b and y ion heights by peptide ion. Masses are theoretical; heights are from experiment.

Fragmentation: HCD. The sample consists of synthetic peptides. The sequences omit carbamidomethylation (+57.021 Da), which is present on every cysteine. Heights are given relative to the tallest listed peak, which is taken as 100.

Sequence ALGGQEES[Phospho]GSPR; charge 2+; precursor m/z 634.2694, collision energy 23
175.1190   8% [y1]
185.1284   33% [b2]
242.1499   7% [b3]
272.1717   51% [y2]
299.1714   6% [b4]
359.2037   8% [y3]
416.2252   11% [y4]
427.2299   15% [b5]
485.1873   8% [y8^2]
513.6981   6% [y9^2]
542.2087   100% [y10^2]
556.2725   17% [b6]
583.2236   17% [y5]
598.7508   32% [y11^2]
685.3151   9% [b7]
712.2662   20% [y6]
841.3088   29% [y7]
996.3670   11% [b10]
1026.3888   18% [y9]
1083.4103   81% [y10]

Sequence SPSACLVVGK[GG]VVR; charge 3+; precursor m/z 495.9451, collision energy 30
175.1190   17% [y1]
185.0921   16% [b2]
272.1241   2% [b3]
274.1874   10% [y2]
308.2005   8% [y4^2]
336.7112   13% [y5^2]
343.1612   2% [b4]
373.2558   18% [y3]
386.2454   18% [y6^2]
435.7796   2% [y7^2]
503.1919   23% [b5]
572.3370   4% [y9^2]
607.8555   1% [y10^2]
615.3937   15% [y4]
616.2759   36% [b6]
651.3715   3% [y11^2]
672.4152   100% [y5]
699.8979   3% [y12^2]
715.3444   18% [b7]
771.4835   81% [y6]
814.4128   2% [b8]
870.5519   18% [y7]
983.6360   6% [y8]

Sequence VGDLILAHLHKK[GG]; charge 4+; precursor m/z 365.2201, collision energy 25
157.0972   8% [b2]
195.1290   2% [y2^2]
261.1557   12% [y1]
272.1241   28% [b3]
357.2100   18% [b10^3]
385.2082   17% [b4]
388.7299   33% [y5^2]
424.2485   46% [y6^2]
480.7905   100% [y7^2]
498.2922   9% [b5]
526.3096   19% [y3]
537.3325   75% [y8^2]
593.8746   27% [y9^2]
639.3937   19% [y4]
651.3881   21% [y10^2]
776.4526   8% [y5]
847.4897   10% [y6]
960.5737   4% [y7]

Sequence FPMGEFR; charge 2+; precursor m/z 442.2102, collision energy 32
175.1190   5% [y1]
245.1284   9% [b2]
322.1874   25% [y2]
368.6760   90% [y6^2]
451.2299   2% [y3]
508.2514   66% [y4]
639.2919   100% [y5]
736.3447   34% [y6]

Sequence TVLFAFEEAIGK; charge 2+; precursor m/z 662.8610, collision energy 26
147.1128   2% [y1]
201.1234   100% [b2]
204.1343   18% [y2]
314.2074   46% [b3]
317.2183   7% [y3]
388.2554   6% [y4]
461.2758   8% [b4]
506.2609   4% [y9^2]
517.2980   8% [y5]
532.3130   5% [b5]
562.8030   17% [y10^2]
646.3406   15% [y6]
679.3813   1% [b6]
793.4091   50% [y7]
864.4462   90% [y8]
1008.5037   3% [b9]
1011.5146   89% [y9]
1124.5986   89% [y10]

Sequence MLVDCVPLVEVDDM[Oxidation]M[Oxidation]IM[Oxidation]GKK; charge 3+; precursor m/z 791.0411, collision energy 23
245.1318   70% [b2]
344.2002   15% [b3]
459.2272   8% [b4]
619.2578   5% [b5]
718.3262   6% [b6]
827.3984   68% [y14^2]
876.9327   18% [y15^2]
886.4195   3% [y7]
956.9480   30% [y16^2]
1014.4614   91% [y17^2]
1063.9956   100% [y18^2]
1120.5377   8% [y19^2]
1344.5844   3% [y11]

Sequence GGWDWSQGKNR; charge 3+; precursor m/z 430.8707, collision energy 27
115.0502   8% [b2]
175.1190   2% [y1]
237.6428   1% [y4^2]
289.1619   4% [y2]
301.1295   5% [b3]
301.6721   2% [y5^2]
345.1881   21% [y6^2]
416.1565   2% [b4]
417.2568   2% [y3]
438.2278   42% [y7^2]
474.2783   15% [y4]
495.7412   100% [y8^2]
588.7809   18% [y9^2]
602.3369   9% [y5]
617.2916   1% [y10^2]
689.3689   22% [y6]
875.4482   2% [y7]
990.4752   1% [y8]